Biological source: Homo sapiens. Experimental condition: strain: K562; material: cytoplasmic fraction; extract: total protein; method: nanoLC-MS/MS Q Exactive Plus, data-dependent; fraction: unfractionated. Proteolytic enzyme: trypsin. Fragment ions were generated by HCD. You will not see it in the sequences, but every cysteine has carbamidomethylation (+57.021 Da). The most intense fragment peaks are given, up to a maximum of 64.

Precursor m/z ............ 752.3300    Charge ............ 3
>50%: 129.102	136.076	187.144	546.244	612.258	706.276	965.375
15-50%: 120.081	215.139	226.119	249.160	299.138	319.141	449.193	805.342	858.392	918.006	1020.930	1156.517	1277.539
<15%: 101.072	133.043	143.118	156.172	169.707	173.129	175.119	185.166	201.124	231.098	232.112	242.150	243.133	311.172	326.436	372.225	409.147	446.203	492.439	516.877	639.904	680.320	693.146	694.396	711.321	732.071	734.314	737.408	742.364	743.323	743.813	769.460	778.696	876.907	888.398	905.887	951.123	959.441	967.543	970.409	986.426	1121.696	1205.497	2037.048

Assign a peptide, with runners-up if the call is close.
  TLTELNKCCGLCVCPCNR | fairly confident

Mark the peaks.
187.144 -> a2; 546.244 -> y4; 965.375 -> y7; 706.276 -> y5; 1020.930 -> y16^2; 215.139 -> b2; 805.342 -> y6; 449.193 -> y3; 175.119 -> y1; 905.887 -> y14^2; 970.409 -> y15^2; 133.043 -> C(cam) immonium

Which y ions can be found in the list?
y1, y3, y4, y5, y6, y7, y14, y15 and y16.

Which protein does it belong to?
Synaptosomal-associated protein 23 (SNAP23, O00161), residues 72 to 89.